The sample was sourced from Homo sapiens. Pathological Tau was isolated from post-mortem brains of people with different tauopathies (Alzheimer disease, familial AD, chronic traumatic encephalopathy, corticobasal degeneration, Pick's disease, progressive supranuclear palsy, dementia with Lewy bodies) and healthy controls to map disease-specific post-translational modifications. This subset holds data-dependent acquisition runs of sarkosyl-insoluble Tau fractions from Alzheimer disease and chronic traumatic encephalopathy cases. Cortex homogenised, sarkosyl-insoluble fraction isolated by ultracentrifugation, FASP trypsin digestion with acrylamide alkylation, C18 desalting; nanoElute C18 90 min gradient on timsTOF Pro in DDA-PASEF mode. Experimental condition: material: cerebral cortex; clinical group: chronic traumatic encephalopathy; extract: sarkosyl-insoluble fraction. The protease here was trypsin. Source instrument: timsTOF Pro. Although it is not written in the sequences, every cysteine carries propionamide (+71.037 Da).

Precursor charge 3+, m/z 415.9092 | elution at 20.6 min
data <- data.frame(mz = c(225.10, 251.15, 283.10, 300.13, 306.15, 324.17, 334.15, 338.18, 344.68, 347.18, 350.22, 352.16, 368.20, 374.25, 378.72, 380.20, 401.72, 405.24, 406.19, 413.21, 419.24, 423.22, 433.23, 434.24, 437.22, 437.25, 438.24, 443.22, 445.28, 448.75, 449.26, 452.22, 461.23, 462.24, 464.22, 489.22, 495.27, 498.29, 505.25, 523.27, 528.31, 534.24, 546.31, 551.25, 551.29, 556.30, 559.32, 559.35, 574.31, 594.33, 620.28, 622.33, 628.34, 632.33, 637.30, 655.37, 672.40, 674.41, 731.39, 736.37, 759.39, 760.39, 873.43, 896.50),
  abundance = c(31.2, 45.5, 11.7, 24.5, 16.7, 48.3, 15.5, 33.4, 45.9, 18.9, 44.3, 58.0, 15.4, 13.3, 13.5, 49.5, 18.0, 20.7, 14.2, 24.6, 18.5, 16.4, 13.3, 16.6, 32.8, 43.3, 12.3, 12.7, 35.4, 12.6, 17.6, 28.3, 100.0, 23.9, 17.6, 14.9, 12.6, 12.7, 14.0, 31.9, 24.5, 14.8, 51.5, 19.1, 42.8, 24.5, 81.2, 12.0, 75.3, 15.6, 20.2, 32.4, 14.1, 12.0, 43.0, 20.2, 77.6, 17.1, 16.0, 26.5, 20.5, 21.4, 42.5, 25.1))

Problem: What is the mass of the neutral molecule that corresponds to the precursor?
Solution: Subtract 1.00728 from the m/z and multiply the result by 3: 1244.706 Da.

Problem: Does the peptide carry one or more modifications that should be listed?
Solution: No reportable modification.

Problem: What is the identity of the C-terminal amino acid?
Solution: The residue is lysine (K).

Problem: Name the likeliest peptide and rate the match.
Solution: IHVSHLNANIK (near certain, 99%)

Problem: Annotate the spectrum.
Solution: 445.28: y4, 559.32: y5 +N, 672.40: y6 +L, 405.24: y7²⁺ +H, 896.50: y8 +S, 448.75: y8²⁺, 498.29: y9²⁺ +V, 251.15: b2 +IH, 350.22: b3 +V, 437.25: b4 +S, 574.31: b5 +H, 655.37: y6-NH3, 419.24: b4-H2O, 556.30: b5-H2O, 546.31: a5, 300.13: int. NAN, 324.17: int. HVS, 338.18: int. SHL, 413.21: int. LNAN, 452.22: int. SHLN, 461.23: int. HVSH

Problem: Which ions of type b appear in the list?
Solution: b2, b3, b4 and b5.

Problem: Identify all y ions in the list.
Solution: y4, y5, y6, y7, y8 and y9.

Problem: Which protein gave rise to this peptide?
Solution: NADH dehydrogenase [ubiquinone] 1 alpha subcomplex subunit 9, mitochondrial (NDUFA9, Q16795), residues 165 to 175.

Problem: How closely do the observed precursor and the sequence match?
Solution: The expected m/z is 415.9069, making the error +5.5 ppm.